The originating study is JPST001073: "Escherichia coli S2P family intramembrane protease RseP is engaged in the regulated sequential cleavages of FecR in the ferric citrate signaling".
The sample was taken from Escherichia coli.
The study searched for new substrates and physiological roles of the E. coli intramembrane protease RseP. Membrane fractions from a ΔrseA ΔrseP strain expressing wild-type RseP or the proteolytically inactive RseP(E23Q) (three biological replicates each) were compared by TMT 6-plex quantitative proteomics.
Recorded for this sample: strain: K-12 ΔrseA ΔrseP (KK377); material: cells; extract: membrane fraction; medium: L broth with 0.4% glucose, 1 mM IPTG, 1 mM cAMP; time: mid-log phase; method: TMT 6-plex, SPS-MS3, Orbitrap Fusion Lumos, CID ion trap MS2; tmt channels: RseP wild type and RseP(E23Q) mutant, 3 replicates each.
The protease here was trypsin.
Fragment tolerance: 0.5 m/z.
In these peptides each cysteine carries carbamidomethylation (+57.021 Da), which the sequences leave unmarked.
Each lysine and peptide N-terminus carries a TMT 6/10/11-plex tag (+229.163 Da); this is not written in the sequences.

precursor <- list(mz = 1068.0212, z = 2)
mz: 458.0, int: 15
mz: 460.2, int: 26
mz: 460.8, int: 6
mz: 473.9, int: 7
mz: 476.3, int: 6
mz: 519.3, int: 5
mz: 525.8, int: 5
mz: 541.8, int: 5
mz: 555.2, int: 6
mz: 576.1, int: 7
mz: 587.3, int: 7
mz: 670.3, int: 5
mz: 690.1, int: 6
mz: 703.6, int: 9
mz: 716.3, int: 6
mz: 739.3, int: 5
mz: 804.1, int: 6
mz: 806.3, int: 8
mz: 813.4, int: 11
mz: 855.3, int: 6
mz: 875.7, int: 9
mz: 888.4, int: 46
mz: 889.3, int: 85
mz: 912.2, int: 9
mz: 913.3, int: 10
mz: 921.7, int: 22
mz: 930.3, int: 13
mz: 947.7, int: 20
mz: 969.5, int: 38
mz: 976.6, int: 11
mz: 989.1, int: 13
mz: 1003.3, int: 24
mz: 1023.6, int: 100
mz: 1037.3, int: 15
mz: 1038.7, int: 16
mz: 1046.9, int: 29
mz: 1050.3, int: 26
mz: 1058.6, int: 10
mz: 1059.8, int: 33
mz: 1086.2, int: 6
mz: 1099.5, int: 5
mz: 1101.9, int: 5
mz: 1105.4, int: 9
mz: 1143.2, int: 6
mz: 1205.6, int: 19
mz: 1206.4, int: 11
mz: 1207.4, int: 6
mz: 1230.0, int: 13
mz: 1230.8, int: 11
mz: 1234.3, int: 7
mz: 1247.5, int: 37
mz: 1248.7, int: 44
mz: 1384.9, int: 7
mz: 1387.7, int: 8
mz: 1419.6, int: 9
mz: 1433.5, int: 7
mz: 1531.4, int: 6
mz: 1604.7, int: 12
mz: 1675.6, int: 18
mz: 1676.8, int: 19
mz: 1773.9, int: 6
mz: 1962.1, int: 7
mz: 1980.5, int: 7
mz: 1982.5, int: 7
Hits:
- DDAGQTLTTDWVQWNR [0.90]
Mods: only the fixed ones
Formula: C90[13C]4H140N25[15N]O31
Precursor mass error: -0.2 ppm
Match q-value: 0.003
Protein: Outer membrane protein assembly factor BamC (bamC, P0A903)
Location: 135-150
Protein's organism: Escherichia coli
Measured neutral mass: 2134.028 Da
Residues whose order the peaks leave open: D1-D2, G4-Q5, T6-L7, V12-R16
Peaks accounted for:
| m/z | ion |
|---|---|
| 888.4 | y(6) |
| 1247.5 | b(10) |
| 1059.8 | precursor-NH3++ |
| 460.2 | b(2) |
| 1003.3 | y(7) |
| 1205.6 | y(9) |
| 1675.6 | y(14) |
| 458.0 | y(3)-NH3 |
| 930.3 | b(7) |
| 1604.7 | y(13) |
| 913.3 | b(7)-NH3 |
| 912.2 | b(7)-H2O |
| 1419.6 | y(11) |
| 1433.5 | b(11) |
| 716.3 | b(5) |
| 1773.9 | y(15)-NH3 |